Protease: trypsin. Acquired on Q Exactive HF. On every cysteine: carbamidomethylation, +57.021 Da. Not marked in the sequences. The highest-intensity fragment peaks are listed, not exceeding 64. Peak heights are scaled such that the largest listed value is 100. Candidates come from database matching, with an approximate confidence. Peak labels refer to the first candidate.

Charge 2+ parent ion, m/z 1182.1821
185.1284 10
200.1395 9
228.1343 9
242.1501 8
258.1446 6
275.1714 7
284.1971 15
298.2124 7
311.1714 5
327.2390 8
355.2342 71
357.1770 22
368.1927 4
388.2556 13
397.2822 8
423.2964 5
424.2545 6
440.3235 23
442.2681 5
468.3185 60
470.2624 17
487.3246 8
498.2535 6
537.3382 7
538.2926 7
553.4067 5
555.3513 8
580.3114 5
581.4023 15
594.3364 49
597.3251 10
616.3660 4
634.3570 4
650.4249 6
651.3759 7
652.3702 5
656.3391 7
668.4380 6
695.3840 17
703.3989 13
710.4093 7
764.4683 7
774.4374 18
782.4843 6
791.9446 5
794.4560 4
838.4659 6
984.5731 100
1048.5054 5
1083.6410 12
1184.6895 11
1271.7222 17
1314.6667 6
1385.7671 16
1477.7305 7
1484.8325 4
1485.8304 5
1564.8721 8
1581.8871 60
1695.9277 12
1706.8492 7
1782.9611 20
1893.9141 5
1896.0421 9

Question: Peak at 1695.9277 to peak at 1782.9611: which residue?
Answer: For a gap of 87.0334, the match is serine (S), with residue mass 87.0320.

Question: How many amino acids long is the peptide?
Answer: Its length is 23 residues.

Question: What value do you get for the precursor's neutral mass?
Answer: M = (m/z − 1.00728) × 2 = 2362.350 Da.

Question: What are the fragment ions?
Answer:
  275.1714 y2 +QK
  388.2556 y3 +L
  487.3246 y4 +V
  616.3660 y5 +E
  703.3989 y6 +S
  774.4374 y7 +A
  984.5731 y9 +PI
  1083.6410 y10 +V
  1184.6895 y11 +T
  1271.7222 y12 +S
  1385.7671 y13 +N
  1484.8325 y14 +V
  1581.8871 y15 +P
  1695.9277 y16 +N
  1782.9611 y17 +S
  1896.0421 y18 +I
  185.1284 b2 +AI
  298.2124 b3 +I
  355.2342 b4 +G
  468.3185 b5 +I
  581.4023 b6 +I
  668.4380 b7 +S
  782.4843 b8 +N
  258.1446 y2-NH3
  1564.8721 y15-NH3
  650.4249 b7-H2O
  764.4683 b8-H2O
  327.2390 a4
  440.3235 a5
  553.4067 a6
  242.1501 int. LQ
  284.1971 int. IIG
  311.1714 int. NPV
  397.2822 int. IIGI
  470.2624 int. EVLQ
  498.2535 int. PIASE
  597.3251 int. PIASEV
  1485.8304 y14+i

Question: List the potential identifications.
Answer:
1) AIIGIISNPVNSTVPIASEVLQK [0.99]

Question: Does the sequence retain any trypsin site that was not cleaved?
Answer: None present.